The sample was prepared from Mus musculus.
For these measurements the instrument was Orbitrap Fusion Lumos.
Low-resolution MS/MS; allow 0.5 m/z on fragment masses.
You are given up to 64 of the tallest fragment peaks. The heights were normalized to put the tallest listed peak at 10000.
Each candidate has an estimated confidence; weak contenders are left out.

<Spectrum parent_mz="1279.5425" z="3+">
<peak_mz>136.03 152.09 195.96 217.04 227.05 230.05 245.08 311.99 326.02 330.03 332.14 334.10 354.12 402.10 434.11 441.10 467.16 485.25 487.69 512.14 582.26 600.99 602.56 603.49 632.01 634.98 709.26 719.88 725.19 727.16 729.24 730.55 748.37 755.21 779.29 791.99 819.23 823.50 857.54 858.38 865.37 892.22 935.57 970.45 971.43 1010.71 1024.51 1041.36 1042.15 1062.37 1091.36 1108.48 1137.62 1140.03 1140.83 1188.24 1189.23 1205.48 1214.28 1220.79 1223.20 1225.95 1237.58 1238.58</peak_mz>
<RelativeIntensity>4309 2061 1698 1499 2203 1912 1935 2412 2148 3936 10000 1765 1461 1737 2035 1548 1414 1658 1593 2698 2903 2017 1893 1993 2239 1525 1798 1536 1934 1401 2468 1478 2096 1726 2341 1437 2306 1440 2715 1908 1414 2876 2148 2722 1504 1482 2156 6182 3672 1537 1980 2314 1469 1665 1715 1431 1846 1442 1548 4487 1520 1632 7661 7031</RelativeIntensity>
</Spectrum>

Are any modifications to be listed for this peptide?
Yes (phosphorylation on S5, phosphorylation on S9 and phosphorylation on T14).

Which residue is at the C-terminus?
R = arginine.

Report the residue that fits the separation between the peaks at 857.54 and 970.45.
Peak-to-peak difference 112.91; matches leucine or isoleucine (L/I), residue mass 113.08.

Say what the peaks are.
402.10 (y3 +QVR) | 729.24 (y6 +QAQ) | 857.54 (y7 +Q) | 970.45 (y8 +L) | 1041.36 (y9 +A) | 1237.58 (y11 +PV) | 748.37 (y13++ +EE) | 779.29 (b7) | 1188.24 (b11) | 1024.51 (y9-NH3) | 195.96 (b2-H2O) | 582.26 (b6-H3PO4) | 819.23 (b8-NH3) | 1205.48 (b12-H3PO4) | 603.49 (b12-H3PO4++) | 858.38 (y7 iso1) | 971.43 (y8 iso1) | 1238.58 (y11 iso1)

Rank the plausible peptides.
RGNNS[+79.9663]AVGS[+79.9663]NADLT[+79.9663]IEEDEEEEPVALQQAQQVR (confidence 0.99)

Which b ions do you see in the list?
b7 and b11.